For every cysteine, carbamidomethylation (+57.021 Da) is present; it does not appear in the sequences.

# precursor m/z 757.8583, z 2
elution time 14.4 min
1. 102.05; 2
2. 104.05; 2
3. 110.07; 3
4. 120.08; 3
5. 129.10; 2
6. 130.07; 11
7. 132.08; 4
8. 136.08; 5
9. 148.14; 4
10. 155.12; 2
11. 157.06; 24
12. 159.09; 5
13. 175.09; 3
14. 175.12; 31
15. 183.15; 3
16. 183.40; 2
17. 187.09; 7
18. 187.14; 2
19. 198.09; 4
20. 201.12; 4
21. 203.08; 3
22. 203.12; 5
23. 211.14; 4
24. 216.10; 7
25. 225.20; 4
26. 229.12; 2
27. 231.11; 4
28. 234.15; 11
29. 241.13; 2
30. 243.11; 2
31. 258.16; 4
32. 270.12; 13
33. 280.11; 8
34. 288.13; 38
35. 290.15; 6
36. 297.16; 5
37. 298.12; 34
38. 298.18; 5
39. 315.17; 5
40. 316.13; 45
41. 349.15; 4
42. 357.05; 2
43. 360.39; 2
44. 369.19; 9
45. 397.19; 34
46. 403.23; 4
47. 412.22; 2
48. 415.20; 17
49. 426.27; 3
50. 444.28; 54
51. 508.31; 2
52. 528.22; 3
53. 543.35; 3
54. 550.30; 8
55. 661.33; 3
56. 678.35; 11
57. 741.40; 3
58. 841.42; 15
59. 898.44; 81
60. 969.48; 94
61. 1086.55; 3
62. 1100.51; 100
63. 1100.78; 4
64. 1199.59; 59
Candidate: EWVMAGYQFLDR (confidence 99%)
Precursor mass error: -0.2 ppm
Bond coverage: 10 of 11
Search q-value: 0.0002
Observed mass: 1513.702 Da
Order not fixed by the main ion series: E1-W2
Fragment ions:
m/z 175.12: y1
m/z 290.15: y2
m/z 403.23: y3
m/z 550.30: y4
m/z 678.35: y5
m/z 841.42: y6
m/z 898.44: y7
m/z 969.48: y8
m/z 1100.51: y9
m/z 1199.59: y10
m/z 316.13: b2
m/z 415.20: b3
m/z 661.33: y5-NH3
m/z 298.12: b2-H2O
m/z 397.19: b3-H2O
m/z 528.22: b4-H2O
m/z 102.05: a1
m/z 288.13: a2
m/z 175.09: internal MA-CO
m/z 201.12: internal LD-CO
m/z 203.08: internal MA
m/z 203.12: internal VM-CO
m/z 229.12: internal LD
m/z 231.11: internal VM
m/z 349.15: internal GYQ
m/z 104.05: M immonium
m/z 120.08: F immonium
m/z 136.08: Y immonium
m/z 159.09: W immonium

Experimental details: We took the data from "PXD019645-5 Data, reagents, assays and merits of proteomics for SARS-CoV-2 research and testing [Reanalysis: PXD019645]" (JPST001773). The digesting enzyme was trypsin. Spectra were acquired on Orbitrap Fusion Lumos.